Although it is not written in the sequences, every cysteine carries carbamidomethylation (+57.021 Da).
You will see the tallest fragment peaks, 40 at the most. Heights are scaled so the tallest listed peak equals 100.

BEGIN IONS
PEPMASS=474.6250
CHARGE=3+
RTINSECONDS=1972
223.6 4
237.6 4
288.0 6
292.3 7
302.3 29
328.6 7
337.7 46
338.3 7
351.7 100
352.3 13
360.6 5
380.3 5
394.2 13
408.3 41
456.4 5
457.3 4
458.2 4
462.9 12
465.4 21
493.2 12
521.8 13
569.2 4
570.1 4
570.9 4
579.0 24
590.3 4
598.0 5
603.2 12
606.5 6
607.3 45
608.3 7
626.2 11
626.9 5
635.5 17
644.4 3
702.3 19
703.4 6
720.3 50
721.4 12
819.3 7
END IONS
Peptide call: AGHLLDLLKTRGK (0.99)
Modified residues: none
Mass error: +1.2 ppm
Matched intensity: 51%
Protein's organism: Homo sapiens
Neutral mass: 1420.853 Da
Residues the ladder does not order: A1-H3, L4-D6, L8-K13
Peak annotations:
* 351.7 = y6^2
* 720.3 = b7
* 607.3 = b6
* 408.3 = y7^2
* 579.0 = y10^2
* 702.3 = y6
* 721.4 = b7+i
* 608.3 = b6+i
* 703.4 = y6+i
* 360.6 = b7^2

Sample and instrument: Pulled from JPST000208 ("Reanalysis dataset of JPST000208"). Derived from Homo sapiens. Experimental condition: material: cultured cells; health: colorectal cancer; mixed cell lines: SW480 (non-metastatic) and SW620 (metastatic). Digestion protease: trypsin. The experiment used LTQ Orbitrap Velos as its mass spectrometer. Fragments were measured at unit resolution, so match them within 0.5 m/z.